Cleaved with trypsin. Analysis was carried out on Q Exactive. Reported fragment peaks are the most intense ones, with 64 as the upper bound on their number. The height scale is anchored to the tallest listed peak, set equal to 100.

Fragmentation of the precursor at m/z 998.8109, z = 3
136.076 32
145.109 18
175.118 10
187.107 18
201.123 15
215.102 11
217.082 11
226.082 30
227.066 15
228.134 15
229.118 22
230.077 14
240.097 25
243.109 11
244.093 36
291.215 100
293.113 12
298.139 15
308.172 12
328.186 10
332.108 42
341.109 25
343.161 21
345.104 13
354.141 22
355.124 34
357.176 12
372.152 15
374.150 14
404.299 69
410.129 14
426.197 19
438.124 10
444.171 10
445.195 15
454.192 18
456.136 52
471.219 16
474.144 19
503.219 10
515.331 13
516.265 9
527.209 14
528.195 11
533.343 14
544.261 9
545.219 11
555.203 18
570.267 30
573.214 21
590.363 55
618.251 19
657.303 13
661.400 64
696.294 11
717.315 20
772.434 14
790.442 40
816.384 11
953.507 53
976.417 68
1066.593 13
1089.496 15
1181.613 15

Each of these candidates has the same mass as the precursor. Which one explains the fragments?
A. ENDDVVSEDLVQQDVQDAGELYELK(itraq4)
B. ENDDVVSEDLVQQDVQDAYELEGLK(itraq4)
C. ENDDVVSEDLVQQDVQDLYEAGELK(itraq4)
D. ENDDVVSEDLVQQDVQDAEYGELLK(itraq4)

(C)
How many b and y ions does each candidate match? 8 for A, 8 for B, 12 for C and 7 for D.

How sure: near certain, 99%
Assignments:
  136.076 imm. Y
  145.109 cleaved tag
  187.107 internal VS
  201.123 internal DL-CO
  215.102 internal DV
  217.082 internal SE
  226.082 b(2)-H2O
  227.066 b(2)-NH3
  228.134 internal VQ
  229.118 internal DL
  230.077 internal ND
  244.093 b(2)
  291.215 y(1)
  293.113 internal YE
  328.186 internal DLV
  332.108 internal SED
  341.109 b(3)-H2O
  343.161 internal QDV
  345.104 internal NDD
  357.176 internal QDL
  372.152 internal QQD
  404.299 y(2)
  444.171 internal NDDV
  445.195 internal SEDL
  456.136 b(4)-H2O
  471.219 internal VQQD
  474.144 b(4)
  515.331 y(3)-H2O
  533.343 y(3)
  545.219 a(5)
  555.203 b(5)-H2O
  573.214 b(5)
  590.363 y(4)
  661.400 y(5)
  772.434 y(6)-H2O
  790.442 y(6)
  953.507 y(7)
  1066.593 y(8)
  1181.613 y(9)